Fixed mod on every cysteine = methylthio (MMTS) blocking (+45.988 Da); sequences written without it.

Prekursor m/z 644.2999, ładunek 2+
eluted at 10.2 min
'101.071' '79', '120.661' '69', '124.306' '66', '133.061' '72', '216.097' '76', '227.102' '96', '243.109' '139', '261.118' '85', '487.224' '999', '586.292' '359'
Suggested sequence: RNTDVPESQQN
Assignment confidence: fairly high
Modifications: none
Formula: C50H82N18O22
Calculated monoisotopic mass: 1286.5851 Da
Intensity explained: 93%
Backbone bonds with an ion: 4 of 10
Protein match: PHD finger protein 3 (PHF3, Q92576)
Location: 530-540
Observed mass: 1286.585 Da
Peptide ends: one end was not made by the enzyme
Peak assignments: immonium Q (101.071) | y1 (133.061) | int NT (216.097) | int PE (227.102) | y2-18 (243.109) | y2 (261.118) | b4 (487.224) | b5 (586.292)

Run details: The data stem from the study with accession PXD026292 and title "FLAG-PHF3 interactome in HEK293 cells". The sample was taken from Homo sapiens. The sample was digested using trypsin. Spectra from Q Exactive, fragmentation method HCD.